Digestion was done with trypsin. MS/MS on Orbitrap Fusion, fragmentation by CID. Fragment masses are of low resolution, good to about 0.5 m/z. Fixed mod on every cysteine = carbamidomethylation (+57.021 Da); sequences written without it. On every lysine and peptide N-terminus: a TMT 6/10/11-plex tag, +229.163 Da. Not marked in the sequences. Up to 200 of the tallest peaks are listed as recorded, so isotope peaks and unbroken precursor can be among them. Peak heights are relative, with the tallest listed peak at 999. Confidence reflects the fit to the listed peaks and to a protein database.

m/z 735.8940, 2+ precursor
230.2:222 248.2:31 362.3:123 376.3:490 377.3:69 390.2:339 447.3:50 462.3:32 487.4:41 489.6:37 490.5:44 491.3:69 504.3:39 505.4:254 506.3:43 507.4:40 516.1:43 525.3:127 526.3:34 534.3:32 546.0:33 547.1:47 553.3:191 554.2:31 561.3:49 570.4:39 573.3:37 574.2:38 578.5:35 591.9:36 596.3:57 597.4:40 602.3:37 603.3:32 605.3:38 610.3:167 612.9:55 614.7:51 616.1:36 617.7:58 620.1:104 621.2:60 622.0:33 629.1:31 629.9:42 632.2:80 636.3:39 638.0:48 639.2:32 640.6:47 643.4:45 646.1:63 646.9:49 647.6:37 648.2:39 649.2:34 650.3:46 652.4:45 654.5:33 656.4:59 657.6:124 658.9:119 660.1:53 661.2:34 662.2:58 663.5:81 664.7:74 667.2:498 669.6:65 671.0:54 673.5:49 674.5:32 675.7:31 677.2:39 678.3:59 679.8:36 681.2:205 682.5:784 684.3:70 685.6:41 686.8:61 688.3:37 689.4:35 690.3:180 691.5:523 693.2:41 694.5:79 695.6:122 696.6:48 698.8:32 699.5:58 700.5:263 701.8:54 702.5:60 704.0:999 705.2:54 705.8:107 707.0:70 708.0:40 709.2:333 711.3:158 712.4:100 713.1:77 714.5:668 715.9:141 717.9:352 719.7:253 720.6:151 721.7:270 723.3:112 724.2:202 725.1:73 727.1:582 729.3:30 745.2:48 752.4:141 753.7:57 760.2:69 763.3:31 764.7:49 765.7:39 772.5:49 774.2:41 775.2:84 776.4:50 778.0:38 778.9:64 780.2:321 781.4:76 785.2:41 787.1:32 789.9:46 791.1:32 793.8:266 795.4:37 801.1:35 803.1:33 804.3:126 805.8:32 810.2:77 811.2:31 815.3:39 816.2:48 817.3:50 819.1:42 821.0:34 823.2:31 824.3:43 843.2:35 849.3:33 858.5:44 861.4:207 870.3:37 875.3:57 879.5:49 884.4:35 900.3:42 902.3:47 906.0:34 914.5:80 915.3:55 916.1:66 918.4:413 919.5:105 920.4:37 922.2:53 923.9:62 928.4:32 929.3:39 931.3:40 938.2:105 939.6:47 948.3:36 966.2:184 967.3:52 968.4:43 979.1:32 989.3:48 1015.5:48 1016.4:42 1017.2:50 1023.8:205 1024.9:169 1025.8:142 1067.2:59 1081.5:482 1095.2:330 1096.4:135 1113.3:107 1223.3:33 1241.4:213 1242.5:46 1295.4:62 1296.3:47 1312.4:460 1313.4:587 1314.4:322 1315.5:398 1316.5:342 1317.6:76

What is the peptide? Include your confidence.
CYGGLWEK
Confidence: 0.99

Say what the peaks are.
362.3 a1, 376.3 y1, 377.3 y1 13C, 390.2 b1, 505.4 y2, 506.3 y2 13C, 525.3 a2, 553.3 b2, 554.2 b2 13C, 610.3 b3, 667.2 b4, 691.5 y3, 727.1 precursor-H2O²⁺, 780.2 b5, 804.3 y4, 861.4 y5, 918.4 y6, 919.5 y6 13C, 1081.5 y7, 1095.2 b7, 1096.4 b7 13C

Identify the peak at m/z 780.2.
The peak at m/z 780.2 belongs to b5, i.e. the first 5 residues (CYGGL), charge 1+.

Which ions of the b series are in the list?
b1, b2, b3, b4, b5 and b7.